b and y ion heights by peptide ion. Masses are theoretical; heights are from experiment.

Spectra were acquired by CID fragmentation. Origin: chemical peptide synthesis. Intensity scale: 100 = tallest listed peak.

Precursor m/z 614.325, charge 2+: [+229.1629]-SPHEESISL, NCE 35
219.134 4 y2
317.202 1 b1
340.682 10 b4^2
405.203 50 b5^2
414.255 3 b2
448.719 100 b6^2
505.261 20 b7^2
548.777 86 b8^2
551.314 11 b3
680.357 7 b4
809.399 10 b5
896.431 6 b6
911.447 1 y8
1009.515 6 b7

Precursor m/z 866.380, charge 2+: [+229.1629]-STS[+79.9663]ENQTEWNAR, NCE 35
246.156 2 y2
317.202 10 b1
360.199 11 y3
418.250 14 b2
546.278 100 y4
574.260 3 y9^2
585.248 3 b3
657.759 5 y10^2
675.321 29 y5
708.283 3 y11^2
714.291 12 b4
776.369 46 y6
828.334 31 b5
904.427 22 y7
956.392 25 b6
1018.470 80 y8
1057.440 1 b7
1147.513 86 y9
1186.483 37 b8
1314.511 8 y10
1372.562 8 b9
1415.559 6 y11
1486.605 11 b10
1557.642 12 b11

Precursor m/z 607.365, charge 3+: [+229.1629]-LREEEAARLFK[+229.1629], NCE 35
343.254 3 b1
376.276 15 y1
379.224 4 b4^2
396.768 2 y4^2
432.287 2 y5^2
443.745 3 b5^2
467.805 100 y6^2
479.264 2 b6^2
499.355 5 b2
514.782 3 b7^2
523.344 30 y2
532.327 29 y7^2
592.833 17 b8^2
596.848 14 y8^2
628.398 10 b3
636.428 29 y3
649.375 2 b9^2
661.369 12 y9^2
722.909 5 b10^2
739.420 4 y10^2
757.441 19 b4
792.529 1 y4
886.483 25 b5
957.520 1 b6
1028.557 2 b7

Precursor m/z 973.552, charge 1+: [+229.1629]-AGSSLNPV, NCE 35
301.207 1 b1
358.229 1 b2
445.261 4 b3
532.293 10 b4
645.377 19 b5
759.420 100 b6
856.473 5 b7

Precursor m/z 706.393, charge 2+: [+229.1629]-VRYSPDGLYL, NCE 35
295.165 7 y2
416.748 1 b5^2
465.271 2 y4
474.261 100 b6^2
485.340 2 b2
502.772 11 b7^2
559.314 38 b8^2
640.845 76 b9^2
648.403 3 b3
677.350 5 y6
735.435 4 b4
947.515 8 b6
1004.536 7 b7
1083.547 2 y9
1117.620 29 b8
1280.684 2 b9

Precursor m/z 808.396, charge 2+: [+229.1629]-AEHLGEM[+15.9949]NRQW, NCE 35
301.207 23 b1
430.250 92 b2
489.257 8 y3
567.309 77 b3
603.300 23 y4
642.322 77 b9^2
658.296 8 y10^2
680.393 85 b4
706.351 100 b10^2
737.414 15 b5
750.335 38 y5
866.457 77 b6
879.378 8 y6
936.399 54 y7
1013.492 8 b7
1049.483 38 y8
1127.535 8 b8
1186.542 54 y9
1315.585 15 y10

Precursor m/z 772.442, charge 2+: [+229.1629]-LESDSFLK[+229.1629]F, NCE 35
343.254 13 b1
472.297 25 b2
523.344 22 y2
559.329 7 b3
636.428 14 y3
674.356 96 b4
689.903 100 b8^2
761.388 5 b5
783.497 8 y4
870.529 92 y5
908.456 19 b6
985.556 11 y6
1021.540 23 b7
1072.588 35 y7
1201.630 29 y8